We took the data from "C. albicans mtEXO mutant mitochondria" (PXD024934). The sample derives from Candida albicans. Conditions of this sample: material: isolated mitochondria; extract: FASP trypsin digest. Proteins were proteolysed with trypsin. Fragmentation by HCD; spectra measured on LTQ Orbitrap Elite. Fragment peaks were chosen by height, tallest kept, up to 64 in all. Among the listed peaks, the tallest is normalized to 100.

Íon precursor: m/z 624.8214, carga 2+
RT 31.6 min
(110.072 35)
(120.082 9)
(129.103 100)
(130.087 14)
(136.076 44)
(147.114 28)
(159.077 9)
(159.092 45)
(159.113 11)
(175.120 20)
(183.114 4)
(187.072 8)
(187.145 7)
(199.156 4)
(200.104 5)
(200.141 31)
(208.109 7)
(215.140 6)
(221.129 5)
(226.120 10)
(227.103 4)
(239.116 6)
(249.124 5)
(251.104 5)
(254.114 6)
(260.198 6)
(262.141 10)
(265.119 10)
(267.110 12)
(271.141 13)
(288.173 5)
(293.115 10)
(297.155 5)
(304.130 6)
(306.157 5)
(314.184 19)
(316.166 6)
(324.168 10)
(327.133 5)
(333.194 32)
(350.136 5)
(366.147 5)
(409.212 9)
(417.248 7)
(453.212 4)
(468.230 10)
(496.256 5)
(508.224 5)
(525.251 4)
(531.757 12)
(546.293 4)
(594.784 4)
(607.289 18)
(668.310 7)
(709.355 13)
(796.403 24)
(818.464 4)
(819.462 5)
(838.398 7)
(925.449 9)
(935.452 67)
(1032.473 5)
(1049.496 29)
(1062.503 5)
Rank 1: AKNPEYELER
Conf.: probable
PTMs: none
Calculated monoisotopic mass: 1247.6146 Da
Precursor error: +10.9 ppm
Backbone bonds with an ion: 7 of 9
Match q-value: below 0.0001
Protein's organism: Candida albicans
Order not shown by the fragments: A1-K2, L8-E9
Fragment ions: immonium Y (136.076), y1 (175.120), b2-NH3 (183.114), b2 (200.141), b3-NH3 (297.155), b3 (314.184), y3 (417.248), y7++ (468.230), y8++ (525.251), y4 (546.293), y5 (709.355), y6 (838.398), y7 (935.452), y8-NH3 (1032.473), y8 (1049.496)